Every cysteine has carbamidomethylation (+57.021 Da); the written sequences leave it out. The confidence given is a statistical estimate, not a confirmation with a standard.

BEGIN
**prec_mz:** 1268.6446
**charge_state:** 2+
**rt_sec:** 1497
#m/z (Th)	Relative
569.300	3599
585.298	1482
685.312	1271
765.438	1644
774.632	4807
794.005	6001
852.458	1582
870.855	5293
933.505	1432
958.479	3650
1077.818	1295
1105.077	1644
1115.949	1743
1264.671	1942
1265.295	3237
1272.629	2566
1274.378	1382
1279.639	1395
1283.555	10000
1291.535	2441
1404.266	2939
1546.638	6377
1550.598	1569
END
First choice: AAVAQQPVSVAIEADQPEFQFYK [80%]
Peak annotations: b6 569.300, y4 585.298, b8 765.438, b9 852.458, b10-H2O 933.505, y7 958.479, b13 1264.671

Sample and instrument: This one is from Pythium sp. PV So7. Sample details: strain: Pi-S; material: cell-free culture filtrate; medium: Sabouraud dextrose broth; time: 7 days; treatment: 25 °C (ambient temperature). Enzyme: trypsin. Tandem mass spectra were obtained on Bruker Daltonics micrOTOF series.